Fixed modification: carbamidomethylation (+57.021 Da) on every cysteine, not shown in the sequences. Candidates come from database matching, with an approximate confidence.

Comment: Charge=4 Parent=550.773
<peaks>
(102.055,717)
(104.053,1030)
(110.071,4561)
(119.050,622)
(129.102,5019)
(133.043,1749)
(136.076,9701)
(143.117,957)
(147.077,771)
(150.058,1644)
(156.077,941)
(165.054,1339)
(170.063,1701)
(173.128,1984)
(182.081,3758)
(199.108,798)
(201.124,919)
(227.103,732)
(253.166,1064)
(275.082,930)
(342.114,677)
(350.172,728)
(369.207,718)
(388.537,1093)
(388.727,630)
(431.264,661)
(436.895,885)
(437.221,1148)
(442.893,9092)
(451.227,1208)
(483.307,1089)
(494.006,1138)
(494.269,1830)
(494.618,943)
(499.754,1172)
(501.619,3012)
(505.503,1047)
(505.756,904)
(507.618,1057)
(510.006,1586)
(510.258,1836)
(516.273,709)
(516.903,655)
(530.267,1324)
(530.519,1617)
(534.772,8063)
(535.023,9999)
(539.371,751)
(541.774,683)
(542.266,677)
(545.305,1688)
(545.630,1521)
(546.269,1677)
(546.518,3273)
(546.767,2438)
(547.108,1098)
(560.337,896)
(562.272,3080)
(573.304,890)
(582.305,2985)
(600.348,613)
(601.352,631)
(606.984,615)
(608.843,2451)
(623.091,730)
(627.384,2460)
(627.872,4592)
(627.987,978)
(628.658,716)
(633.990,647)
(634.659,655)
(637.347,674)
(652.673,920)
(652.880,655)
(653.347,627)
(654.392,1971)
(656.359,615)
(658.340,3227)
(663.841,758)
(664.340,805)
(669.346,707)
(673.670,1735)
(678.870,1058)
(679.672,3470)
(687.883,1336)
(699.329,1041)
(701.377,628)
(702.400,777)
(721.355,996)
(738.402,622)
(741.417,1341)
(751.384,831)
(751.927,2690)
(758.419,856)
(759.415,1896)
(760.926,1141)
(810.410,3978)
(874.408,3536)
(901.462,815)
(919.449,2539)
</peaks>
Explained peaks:
| m/z | ion |
|---|---|
| 102.06 | imm E |
| 104.05 | imm M |
| 110.07 | imm H |
| 136.08 | imm Y |
| 182.08 | y1 |
| 253.17 | b2-NH3 |
| 350.17 | y5^2 |
| 442.89 | y10^3 |
| 483.31 | b4 |
| 534.77 | p-CH4SO^4 |
| 535.02 | p-CH4SO^4 M+1 |
| 546.27 | p-H2O^4 |
| 546.52 | p-NH3^4 |
| 546.77 | p-NH3^4 M+1 |
| 562.27 | y4 |
| 627.99 | b15^3 |
| 663.84 | y10^2 |
| 664.34 | y10^2 M+1 |
| 673.67 | b16^3 |
| 699.33 | y5 |
| 721.36 | y11^2 |
| 751.38 | b12^2 |
| 810.41 | b7-CH4SO |
| 874.41 | b7 |
Peptide: IRVNM(+15.99)EDLREQTHSRHY 0.90
Molecular formula: C91H146N32O30S
Theoretical neutral mass: 2199.0603 Da
Explained intensity: 43%
Backbone bonds with an ion: 7 of 16
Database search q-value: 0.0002
Neutral mass: 2199.063 Da

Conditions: The sample analysed here came from Homo sapiens. Sarkosyl-insoluble filaments were extracted from cortex of individuals with FTLD-TDP Type C and analysed by chymotryptic peptide mass spectrometry. The aim was to identify the proteins that make up the filaments, including ANXA11 together with TDP-43. Runs are STAGE-tip peptide fractions from two individuals. Experimental condition: material: prefrontal cortex, sarkosyl-insoluble filament extract; clinical group: FTLD-TDP type C; extract: sarkosyl-insoluble, chymotrypsin digest; fraction: 4. The digestion used chymotrypsin. The instrument was Q Exactive Plus, and the fragmentation method was HCD.